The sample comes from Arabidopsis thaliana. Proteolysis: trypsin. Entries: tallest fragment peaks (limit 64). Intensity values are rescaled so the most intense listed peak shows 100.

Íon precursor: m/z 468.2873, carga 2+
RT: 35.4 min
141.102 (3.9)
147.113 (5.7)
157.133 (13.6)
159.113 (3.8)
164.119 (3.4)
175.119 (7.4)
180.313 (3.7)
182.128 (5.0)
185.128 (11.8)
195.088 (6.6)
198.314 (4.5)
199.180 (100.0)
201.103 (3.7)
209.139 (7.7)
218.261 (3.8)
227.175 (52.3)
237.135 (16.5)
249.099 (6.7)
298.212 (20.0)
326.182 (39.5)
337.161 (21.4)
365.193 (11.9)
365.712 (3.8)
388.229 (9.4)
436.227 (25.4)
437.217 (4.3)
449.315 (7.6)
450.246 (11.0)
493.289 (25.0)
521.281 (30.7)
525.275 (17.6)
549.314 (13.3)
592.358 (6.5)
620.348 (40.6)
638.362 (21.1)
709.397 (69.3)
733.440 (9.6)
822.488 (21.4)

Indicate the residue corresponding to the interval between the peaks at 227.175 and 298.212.
That is a gap of 71.037, so it matches alanine (A) (residue mass 71.037).

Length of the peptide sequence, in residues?
9 residues in total.

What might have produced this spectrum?
ILALAQHVA - confident, 99%

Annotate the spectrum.
326.182: y3; 525.275: y5; 638.362: y6; 709.397: y7; 822.488: y8; 227.175: b2; 298.212: b3; 436.227: y4-H2O; 437.217: y4-NH3; 365.712: b7-NH3^2; 199.180: a2; 157.133: LA-CO internal; 185.128: LA internal; 209.139: HV-CO internal; 237.135: HV internal; 337.161: AQH internal; 365.193: QHV internal; 450.246: LAQH internal

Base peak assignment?
That's a2 at m/z 199.180, in other words the first 2 residues (IL), charge 1+, minus CO.

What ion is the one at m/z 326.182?
m/z 326.182 is y3: the last 3 residues (HVA), charge 1+.